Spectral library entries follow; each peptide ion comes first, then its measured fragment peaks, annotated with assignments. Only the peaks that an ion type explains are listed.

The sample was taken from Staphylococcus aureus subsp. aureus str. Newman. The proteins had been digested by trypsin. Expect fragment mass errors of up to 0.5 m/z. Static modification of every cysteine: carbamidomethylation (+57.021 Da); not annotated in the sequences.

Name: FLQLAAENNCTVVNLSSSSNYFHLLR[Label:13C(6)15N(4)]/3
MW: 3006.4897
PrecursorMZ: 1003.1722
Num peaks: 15
389.23 2 b3+
626.46 2 b6-H2O+
660.91 2 y11++
774.78 9 y13++
824.07 3 y14++
910.74 14 y24-H2O+++
1061.45 11 y18++
1118.49 29 y19++
1174.02 14 y20-NH3++ or y20-H2O++
1182.95 63 y20++
1218.46 100 y21++
1245.07 9 y22-NH3++ or y22-H2O++
1253.65 40 y22++
1301.51 11 y23-H2O++ or y23-NH3++
1310.55 34 y23++
Reliability: near certain

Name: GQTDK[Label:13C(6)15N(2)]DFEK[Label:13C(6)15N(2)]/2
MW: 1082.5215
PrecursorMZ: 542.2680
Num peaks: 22
169.04 3 b2-NH3+
266.13 2 y2-H2O+
284.28 3 y2+
402.16 3 b4+
431.28 34 y3+
449.75 33 y7++
505.03 10 y8-H2O++
533.19 100 precursor-H2O++
635.32 6 b6-H2O+
653.36 30 b6+
664.49 4 y5-H2O+
682.45 16 y5+
683.30 2 y5+ 13C
797.48 15 y6+
798.45 2 y6+ 13C
800.48 8 b7+
801.42 1 b7+ 13C
880.56 6 y7-H2O+
898.55 43 y7+
899.64 4 y7+ 13C
911.46 5 b8-H2O+
929.41 25 b8+
Reliability: near certain

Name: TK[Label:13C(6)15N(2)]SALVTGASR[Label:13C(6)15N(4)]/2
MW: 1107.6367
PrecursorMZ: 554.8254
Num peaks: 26
185.14 3 y1+
220.19 5 b2-H2O+
238.23 11 b2+
307.26 4 b3-H2O+
396.32 5 b4+
400.26 11 y4+
436.33 2 y9++
491.30 7 b5-H2O+
501.33 23 y5+
504.45 8 y10++
509.37 17 b5+
545.74 57 precursor-H2O++
590.54 3 b6-H2O+
600.41 32 y6+
601.48 3 y6+ 13C
608.46 13 b6+
691.61 3 b7-H2O+
709.54 7 b7+
713.53 22 y7+
714.50 2 y7+ 13C
784.60 24 y8+
785.65 1 y8+ 13C
853.58 6 y9-H2O+
854.71 1 y9-H2O+ 13C
871.60 100 y9+
872.63 8 y9+ 13C
Reliability: near certain

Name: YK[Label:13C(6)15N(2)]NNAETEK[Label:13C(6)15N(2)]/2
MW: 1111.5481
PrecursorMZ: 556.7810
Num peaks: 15
300.26 16 b2+
385.25 13 y3+
414.34 8 b3+
475.59 41 y8++
547.66 45 precursor-H2O++
585.42 7 y5+
699.44 19 y6+
700.34 5 y6+ 13C
728.37 10 b6+
795.52 7 y7-H2O+
796.57 7 y7-NH3+
813.57 100 y7+
814.53 23 y7+ 13C
958.51 18 b8+
959.65 3 b8+ 13C
Reliability: near certain